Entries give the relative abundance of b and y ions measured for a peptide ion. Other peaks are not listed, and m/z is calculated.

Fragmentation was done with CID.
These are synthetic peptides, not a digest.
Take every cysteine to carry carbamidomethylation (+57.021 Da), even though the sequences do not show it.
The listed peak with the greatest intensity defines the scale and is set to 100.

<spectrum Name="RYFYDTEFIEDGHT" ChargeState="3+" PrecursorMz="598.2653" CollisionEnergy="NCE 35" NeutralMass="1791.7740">
<mz_array>215.090 234.124 257.124 314.146 320.172 336.153 373.169 409.688 423.693 429.173 467.240 474.209 488.214 524.733 558.215 561.748 582.246 618.290 630.303 663.778 671.299 682.812 737.312 740.325 745.330 768.836 818.368 837.365 846.378 947.411 975.421 1048.458 1122.489 1235.573</mz_array>
<intensity_array>1 1 3 7 1 19 2 53 8 32 6 9 23 9 100 79 5 93 4 2 57 55 1 19 10 11 37 28 9 3 50 2 28 1</intensity_array>
<ann>"y4 2+" "b3 2+" "y2" "y3" "b2" "y6 2+" "b5 2+" "y7 2+" "b6 2+" "y4" "b3" "y8 2+" "b7 2+" "y9 2+" "y5" "b8 2+" "y10 2+" "b9 2+" "b4" "y11 2+" "y6" "b10 2+" "y12 2+" "b11 2+" "b5" "b12 2+" "y7" "b13 2+" "b6" "y8" "b7" "y9" "b8" "b9"</ann>
</spectrum>

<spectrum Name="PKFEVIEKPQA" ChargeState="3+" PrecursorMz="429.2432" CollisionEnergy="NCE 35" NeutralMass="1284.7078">
<mz_array>187.115 226.155 251.637 286.656 301.171 315.166 357.713 373.223 392.732 422.234 443.261 457.253 486.282 502.266 572.304 594.835 598.837 601.334 685.388 714.419 784.456 843.461 971.556</mz_array>
<intensity_array>1 5 2 3 34 9 42 8 4 10 15 1 1 11 100 7 51 28 25 6 1 2 1</intensity_array>
<ann>"b3 2+" "b2" "b4 2+" "y5 2+" "b5 2+" "y3" "b6 2+" "b3" "y7 2+" "b7 2+" "y4" "y8 2+" "b8 2+" "b4" "y5" "y10 2+" "b10 2+" "b5" "y6" "b6" "y7" "b7" "b8"</ann>
</spectrum>

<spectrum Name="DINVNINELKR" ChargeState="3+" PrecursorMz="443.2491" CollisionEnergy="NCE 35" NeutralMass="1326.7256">
<mz_array>175.119 229.118 273.174 303.214 330.195 343.161 386.737 416.298 493.293 545.341 550.315 556.273 577.314 606.857 659.383 669.357 772.468 783.400 886.510 1025.526</mz_array>
<intensity_array>1 8 1 1 1 3 2 1 6 1 100 1 1 1 2 1 1 1 1 1</intensity_array>
<ann>"y1" "b2" "y4 2+" "y2" "y5 2+" "b3" "y6 2+" "y3" "y8 2+" "y4" "y9 2+" "b5" "b10 2+" "y10 2+" "y5" "b6" "y6" "b7" "y7" "b9"</ann>
</spectrum>

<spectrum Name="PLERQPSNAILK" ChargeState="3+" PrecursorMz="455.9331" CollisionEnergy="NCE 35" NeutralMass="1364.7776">
<mz_array>147.113 187.144 211.144 248.648 260.197 312.677 323.200 340.187 361.203 371.727 373.281 404.719 435.756 444.318 461.741 496.288 497.259 513.806 553.801 558.361 578.328 610.343 624.346 634.870 645.393 742.446 808.431 870.504 922.474 993.511 1026.605 1106.595 1155.648</mz_array>
<intensity_array>5 1 9 1 6 7 1 2 2 9 2 5 1 8 3 4 33 11 10 7 84 7 8 100 3 8 1 1 1 2 1 2 1</intensity_array>
<ann>"y1" "y3 2+" "b2" "b4 2+" "y2" "b5 2+" "y6 2+" "b3" "b6 2+" "y7 2+" "y3" "b7 2+" "y8 2+" "y4" "b8 2+" "b4" "b9 2+" "y9 2+" "b10 2+" "y5" "y10 2+" "b11 2+" "b5" "y11 2+" "y6" "y7" "b7" "y8" "b8" "b9" "y9" "b10" "y10"</ann>
</spectrum>

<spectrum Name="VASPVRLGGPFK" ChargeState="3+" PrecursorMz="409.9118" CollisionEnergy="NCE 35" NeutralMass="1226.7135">
<mz_array>147.113 171.113 196.121 224.631 253.142 258.145 294.181 309.684 355.198 362.229 387.735 391.234 419.251 437.269 448.255 454.266 467.777 485.795 505.277 529.311 541.311 564.830 610.367 618.361 723.451 774.462 837.494 873.531 970.583</mz_array>
<intensity_array>1 16 1 1 1 5 1 1 1 1 1 13 1 5 1 1 1 22 1 100 1 22 1 1 1 1 1 1 1</intensity_array>
<ann>"y1" "b2" "y3 2+" "y4 2+" "y5 2+" "b3" "y2" "y6 2+" "b4" "b7 2+" "y7 2+" "y3" "b9 2+" "y8 2+" "y4" "b5" "b10 2+" "y9 2+" "y5" "y10 2+" "b11 2+" "y11 2+" "b6" "y6" "b7" "y7" "b9" "y8" "y9"</ann>
</spectrum>

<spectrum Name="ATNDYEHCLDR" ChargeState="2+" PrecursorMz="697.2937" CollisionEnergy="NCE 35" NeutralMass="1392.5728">
<mz_array>287.135 290.146 350.663 402.162 403.230 415.185 416.167 496.182 496.716 552.724 554.230 563.261 565.225 610.238 611.251 661.775 700.320 829.362 831.327 991.357 992.425 1104.442 1107.452 1219.468 1221.495 1322.543</mz_array>
<intensity_array>1 8 6 16 15 1 1 1 22 1 18 66 6 2 100 44 10 74 29 11 67 10 25 43 16 1</intensity_array>
<ann>"b3" "y2" "y5 2+" "b4" "y3" "y6 2+" "b7 2+" "b8 2+" "y7 2+" "b9 2+" "y8 2+" "y4" "b5" "b10 2+" "y9 2+" "y10 2+" "y5" "y6" "b7" "b8" "y7" "b9" "y8" "b10" "y9" "y10"</ann>
</spectrum>

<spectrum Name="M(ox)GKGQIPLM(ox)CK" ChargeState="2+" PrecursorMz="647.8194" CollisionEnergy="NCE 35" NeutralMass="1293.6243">
<mz_array>205.064 307.143 316.165 333.159 389.204 390.181 421.234 454.179 481.744 518.239 545.791 567.263 574.302 574.767 631.323 664.316 728.376 777.400 841.460 905.458 962.480 988.495 1090.575 1147.596 1148.526</mz_array>
<intensity_array>1 8 1 6 1 5 1 10 1 9 17 22 4 4 62 100 1 15 6 2 33 7 1 1 3</intensity_array>
<ann>"b2" "y2" "b6 2+" "b3" "y6 2+" "b4" "b8 2+" "y3" "y8 2+" "b5" "y9 2+" "y4" "y10 2+" "b10 2+" "b6" "y5" "b7" "y6" "b8" "y7" "y8" "b9" "y9" "y10" "b10"</ann>
</spectrum>

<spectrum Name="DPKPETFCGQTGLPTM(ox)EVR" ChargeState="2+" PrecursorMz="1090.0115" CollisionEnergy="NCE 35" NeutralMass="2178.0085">
<mz_array>341.182 403.230 510.263 550.265 567.277 574.292 580.756 631.280 651.313 748.366 756.353 806.877 815.383 815.393 861.450 888.900 918.471 953.422 975.424 1002.956 1019.519 1147.578 1160.504 1204.599 1261.552 1318.573 1364.630 1431.657 1511.698 1528.710 1612.746 1629.758 1741.788 1776.793 1838.841</mz_array>
<intensity_array>3 3 1 3 2 1 1 1 3 100 1 2 6 6 16 22 24 8 12 11 16 12 4 19 2 38 10 14 6 1 3 1 1 4 5</intensity_array>
<ann>"b3" "y3" "y9 2+" "y4" "b5" "y10 2+" "b10 2+" "b11 2+" "y5" "y6" "y13 2+" "y14 2+" "b15 2+" "b7" "y7" "b16 2+" "y8" "b17 2+" "b8" "b18 2+" "y9" "y10" "b10" "y11" "b11" "b12" "y12" "b13" "y13" "b14" "y14" "b15" "y15" "b16" "y16"</ann>
</spectrum>

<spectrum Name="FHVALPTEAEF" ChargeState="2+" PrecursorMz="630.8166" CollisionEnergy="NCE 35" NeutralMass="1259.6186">
<mz_array>285.135 295.129 333.192 366.166 383.716 384.203 448.237 455.240 483.756 495.209 548.277 557.282 568.324 596.256 665.377 693.309 766.425 806.393 877.430 895.467 966.504 976.499 1095.547 1113.557</mz_array>
<intensity_array>1 3 1 2 1 2 7 5 16 1 100 2 37 1 1 28 3 3 1 11 14 1 11 1</intensity_array>
<ann>"b2" "y2" "b6 2+" "y3" "b7 2+" "b3" "b8 2+" "b4" "b9 2+" "y4" "b10 2+" "y10 2+" "b5" "y5" "b6" "y6" "b7" "y7" "y8" "b8" "b9" "y9" "b10" "y10"</ann>
</spectrum>

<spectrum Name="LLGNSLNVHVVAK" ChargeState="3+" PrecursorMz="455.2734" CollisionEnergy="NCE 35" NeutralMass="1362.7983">
<mz_array>147.113 159.113 208.647 218.150 227.175 277.176 284.197 317.218 326.711 398.240 416.287 483.790 524.301 540.812 553.346 569.322 573.835 598.356 625.864 652.414 712.399 766.457 811.467 879.541 948.526 966.573 1047.595 1080.616 1137.637</mz_array>
<intensity_array>1 1 1 1 27 1 2 1 1 1 2 5 1 3 3 100 1 1 24 1 1 4 1 1 1 1 1 1 1</intensity_array>
<ann>"y1" "y3 2+" "y4 2+" "y2" "b2" "y5 2+" "b3" "y3" "y6 2+" "b4" "y4" "y9 2+" "b10 2+" "y10 2+" "y5" "y11 2+" "b11 2+" "b6" "y12 2+" "y6" "b7" "y7" "b8" "y8" "b9" "y9" "b10" "y10" "y11"</ann>
</spectrum>

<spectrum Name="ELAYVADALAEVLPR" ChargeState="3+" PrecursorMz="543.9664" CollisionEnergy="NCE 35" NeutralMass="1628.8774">
<mz_array>175.119 193.132 242.666 243.134 272.172 307.187 314.171 342.706 385.256 399.248 434.766 477.234 484.324 492.280 527.798 576.303 577.332 613.367 647.340 658.864 684.404 694.383 762.367 797.488 833.404 868.525 946.488 983.552 1017.525 1054.589 1146.568 1245.636 1358.720</mz_array>
<intensity_array>6 1 6 6 87 7 3 19 100 7 3 6 70 7 28 9 2 72 6 20 49 8 4 5 23 1 18 1 7 1 16 11 1</intensity_array>
<ann>"y1" "y3 2+" "y4 2+" "b2" "y2" "y5 2+" "b3" "y6 2+" "y3" "y7 2+" "y8 2+" "b4" "y4" "y9 2+" "y10 2+" "b5" "y11 2+" "y5" "b6" "y12 2+" "y6" "y13 2+" "b7" "y7" "b8" "y8" "b9" "y9" "b10" "y10" "b11" "b12" "b13"</ann>
</spectrum>

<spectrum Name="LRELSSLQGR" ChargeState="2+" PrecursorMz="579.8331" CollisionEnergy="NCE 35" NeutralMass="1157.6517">
<mz_array>175.119 232.140 270.192 300.179 324.177 360.199 399.235 400.237 445.241 464.267 473.283 512.319 523.291 560.315 599.351 647.347 686.383 760.431 799.467 889.474 927.526 984.547 1045.575</mz_array>
<intensity_array>17 14 27 5 3 14 23 7 6 5 42 18 28 48 10 53 15 56 40 100 45 34 1</intensity_array>
<ann>"y1" "y2" "b2" "b5 2+" "y6 2+" "y3" "b3" "b7 2+" "y8 2+" "b8 2+" "y4" "b4" "y9 2+" "y5" "b5" "y6" "b6" "y7" "b7" "y8" "b8" "b9" "y9"</ann>
</spectrum>